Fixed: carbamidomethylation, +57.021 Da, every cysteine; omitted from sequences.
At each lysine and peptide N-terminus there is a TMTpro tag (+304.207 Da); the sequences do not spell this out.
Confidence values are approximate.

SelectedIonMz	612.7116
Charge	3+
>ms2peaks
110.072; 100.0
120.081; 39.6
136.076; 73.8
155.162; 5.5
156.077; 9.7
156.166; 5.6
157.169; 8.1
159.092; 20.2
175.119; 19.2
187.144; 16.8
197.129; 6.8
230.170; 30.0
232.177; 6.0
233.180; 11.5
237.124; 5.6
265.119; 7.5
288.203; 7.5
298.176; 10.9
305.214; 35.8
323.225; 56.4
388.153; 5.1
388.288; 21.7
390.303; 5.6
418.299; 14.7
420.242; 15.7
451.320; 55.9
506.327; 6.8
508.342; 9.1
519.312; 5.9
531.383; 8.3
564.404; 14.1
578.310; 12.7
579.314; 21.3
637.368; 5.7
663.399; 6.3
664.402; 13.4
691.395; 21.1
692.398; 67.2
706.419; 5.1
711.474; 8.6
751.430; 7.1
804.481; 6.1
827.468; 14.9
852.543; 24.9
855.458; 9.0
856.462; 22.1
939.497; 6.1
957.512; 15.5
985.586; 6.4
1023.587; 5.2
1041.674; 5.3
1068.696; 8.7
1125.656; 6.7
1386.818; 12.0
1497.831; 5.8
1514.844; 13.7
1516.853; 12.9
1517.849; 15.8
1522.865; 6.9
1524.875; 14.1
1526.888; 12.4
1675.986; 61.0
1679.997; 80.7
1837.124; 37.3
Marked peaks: 451.320: y1, 564.404: y2, 711.474: y3, 852.543: b2, 1125.656: b4, 120.081: imm(F), 159.092: imm(W), 305.214: whole tag
Plausible peptides:
* KDWSFLK, 85%
Modifications: only the fixed ones
Chemical formula: C69[13C]21H141N13[15N]6O20
Monoisotopic mass: 1835.1127 Da
Mass error: +0.2 ppm
Explained intensity: 17%
Bond coverage: 4 of 6
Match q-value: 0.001
From protein: GPI transamidase component PIG-T (PIGT, A0A9F2R8F1)
Position in protein: 185-191
Observed mass: 1835.113 Da

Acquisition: The sample originates from Python bivittatus. Recorded for this sample: material: heart ventricle tissue; mixed: pooled feeding timepoints (TMT multiplex). Cleaved with trypsin. Acquired on Q Exactive HF-X. Multiply charged fragments may be listed at their singly charged m/z, since the data were charge-deconvoluted.